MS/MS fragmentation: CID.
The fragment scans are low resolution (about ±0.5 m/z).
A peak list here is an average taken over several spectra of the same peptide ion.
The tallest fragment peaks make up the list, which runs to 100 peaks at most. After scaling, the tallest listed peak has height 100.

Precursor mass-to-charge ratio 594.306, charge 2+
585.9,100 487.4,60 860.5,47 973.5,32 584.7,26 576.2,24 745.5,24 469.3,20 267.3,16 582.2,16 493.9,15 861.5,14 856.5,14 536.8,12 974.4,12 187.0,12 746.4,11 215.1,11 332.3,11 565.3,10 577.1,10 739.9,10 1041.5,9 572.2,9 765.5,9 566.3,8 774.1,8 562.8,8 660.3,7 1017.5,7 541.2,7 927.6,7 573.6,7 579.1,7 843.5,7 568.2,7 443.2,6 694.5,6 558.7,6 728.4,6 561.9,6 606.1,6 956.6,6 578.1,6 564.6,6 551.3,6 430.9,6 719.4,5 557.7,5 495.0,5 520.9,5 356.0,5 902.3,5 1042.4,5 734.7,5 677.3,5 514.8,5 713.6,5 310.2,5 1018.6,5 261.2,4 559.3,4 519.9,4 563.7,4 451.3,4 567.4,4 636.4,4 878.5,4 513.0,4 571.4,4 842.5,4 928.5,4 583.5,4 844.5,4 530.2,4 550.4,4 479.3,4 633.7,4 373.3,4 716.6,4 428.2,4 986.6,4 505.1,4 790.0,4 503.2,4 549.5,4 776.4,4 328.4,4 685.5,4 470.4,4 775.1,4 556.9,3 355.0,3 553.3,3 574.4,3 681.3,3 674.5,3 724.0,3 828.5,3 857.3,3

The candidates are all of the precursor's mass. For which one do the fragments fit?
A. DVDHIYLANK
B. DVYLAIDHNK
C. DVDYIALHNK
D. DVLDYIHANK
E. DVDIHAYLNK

The peptide is DVLDYIHANK (D).

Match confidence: near certain
Peak annotations: b2+ 215.1; y2+ 261.2; b3-H2O+ 310.2; y3+ 332.3; b4+ 443.2; y4-H2O+ 451.3; y4+ 469.3; y4+ isotope 470.4; y8++ 487.4; y9++ 536.8; y5-NH3+ 565.3; b6+ 719.4; y6-NH3+ 728.4; y6+ 745.5; y6+ isotope 746.4; y7-H2O+ 842.5; b7+ 856.5; y7+ 860.5; y7+ isotope 861.5; b8+ 927.6; b8+ isotope 928.5; y8+ 973.5; y8+ isotope 974.4; b9+ 1041.5; b9+ isotope 1042.4